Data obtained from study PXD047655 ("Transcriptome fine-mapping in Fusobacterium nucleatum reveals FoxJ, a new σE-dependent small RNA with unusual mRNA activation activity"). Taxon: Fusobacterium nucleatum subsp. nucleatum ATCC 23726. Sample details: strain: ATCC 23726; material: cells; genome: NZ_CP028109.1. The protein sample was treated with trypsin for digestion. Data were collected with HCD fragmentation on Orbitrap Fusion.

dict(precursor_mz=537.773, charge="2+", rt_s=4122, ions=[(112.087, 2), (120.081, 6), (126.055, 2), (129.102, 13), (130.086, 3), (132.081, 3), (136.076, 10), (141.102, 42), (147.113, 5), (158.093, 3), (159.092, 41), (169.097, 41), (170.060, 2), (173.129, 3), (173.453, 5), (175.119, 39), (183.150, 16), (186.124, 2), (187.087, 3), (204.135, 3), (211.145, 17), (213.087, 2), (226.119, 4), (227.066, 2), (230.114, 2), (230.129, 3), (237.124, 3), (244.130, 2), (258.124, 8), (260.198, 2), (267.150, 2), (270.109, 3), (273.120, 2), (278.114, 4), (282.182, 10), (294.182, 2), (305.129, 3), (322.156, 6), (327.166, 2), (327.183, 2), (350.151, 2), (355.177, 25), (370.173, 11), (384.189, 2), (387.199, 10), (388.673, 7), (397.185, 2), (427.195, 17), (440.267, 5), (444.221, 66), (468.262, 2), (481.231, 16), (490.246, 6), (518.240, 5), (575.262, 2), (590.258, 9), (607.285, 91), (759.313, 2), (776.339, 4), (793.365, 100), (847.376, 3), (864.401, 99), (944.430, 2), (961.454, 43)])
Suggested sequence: IPAWYGPDR (0.99)
Modified residues: none | Calculated mass: 1073.5294 Da | Matched intensity: 89% | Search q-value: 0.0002
Annotated peaks:
* 112.087 = immonium R-NH3
* 136.076 = immonium Y
* 141.102 = int. PA-CO
* 158.093 = y1-NH3+
* 159.092 = immonium W
* 169.097 = int. PA
* 175.119 = y1+
* 183.150 = a2+
* 211.145 = b2+
* 213.087 = int. PD
* 230.129 = int. AW-CO
* 258.124 = int. AW
* 270.109 = int. GPD
* 273.120 = y2-NH3+
* 282.182 = b3+
* 322.156 = int. WY-CO
* 350.151 = int. WY
* 355.177 = int. PAW
* 370.173 = y3-NH3+
* 387.199 = y3+
* 388.673 = y6-NH3++
* 397.185 = y6++
* 427.195 = y4-NH3+
* 440.267 = a4+
* 444.221 = y4+
* 468.262 = b4+
* 481.231 = y8++
* 518.240 = int. PAWY
* 575.262 = int. PAWYG
* 590.258 = y5-NH3+
* 607.285 = y5+
* 776.339 = y6-NH3+
* 793.365 = y6+
* 847.376 = y7-NH3+
* 864.401 = y7+
* 944.430 = y8-NH3+
* 961.454 = y8+